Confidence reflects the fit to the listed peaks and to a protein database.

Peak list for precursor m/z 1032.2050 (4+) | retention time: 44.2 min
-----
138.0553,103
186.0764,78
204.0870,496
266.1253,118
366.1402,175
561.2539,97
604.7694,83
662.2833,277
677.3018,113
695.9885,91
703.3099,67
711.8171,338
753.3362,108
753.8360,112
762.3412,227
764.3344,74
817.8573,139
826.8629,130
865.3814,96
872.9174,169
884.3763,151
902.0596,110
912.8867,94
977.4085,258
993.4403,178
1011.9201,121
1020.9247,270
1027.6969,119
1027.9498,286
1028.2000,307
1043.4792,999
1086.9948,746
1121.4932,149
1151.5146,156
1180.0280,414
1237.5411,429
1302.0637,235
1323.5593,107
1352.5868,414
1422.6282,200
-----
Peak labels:
872.9174: y16^2+
1043.4792: y19^2+
695.9885: y19^3+
1086.9948: y20^2+
1151.5146: y21^2+
1180.0280: y22^2+
1237.5411: y23^2+
1302.0637: y24^2+
1352.5868: y25^2+
902.0596: y25^3+
266.1253: b2
677.3018: b6
764.3344: b7
865.3814: b8
993.4403: b9
1121.4932: b10
561.2539: b10^2+
604.7694: b11^2+
1323.5593: b12
662.2833: b12^2+
1422.6282: b13
711.8171: b13^2+
762.3412: b14^2+
826.8629: b15^2+
884.3763: b16^2+
912.8867: b17^2+
977.4085: b18^2+
1020.9247: b19^2+
703.3099: b13-NH3^2+
753.3362: b14-H2O^2+
817.8573: b15-H2O^2+
1011.9201: b19-H2O^2+
1027.6969: p-H2O^4+
1027.9498: p-NH3^4+
753.8360: b14-H2O^2+ isotope
1028.2000: p-NH3^4+ isotope
Top candidate: HQPGQESTQQSDVTEDGESPEDPSGTEGQLSEEEKPEK [90%]
Molecular formula: C166H257N47O76 | Theoretical neutral mass: 4124.7690 Da | Precursor mass error: +5.3 ppm | Share of listed intensity explained: 90% | Backbone bonds with an ion: 16 of 37 | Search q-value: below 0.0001 | Source protein: Seipin (Bscl2, Q9Z2E9) | Protein positions: 291-328 | Taxon: Mus musculus | Residues the ladder does not order: H1-Q2, P3-E6, P20-D22, P23-K38

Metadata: Sample details: organism: Mus musculus; material: brain; treatment: untreated; extract: MAX glycopeptide enrichment. Proteolytic enzyme: trypsin. Precursors were fragmented using HCD; instrument: Orbitrap Fusion Lumos.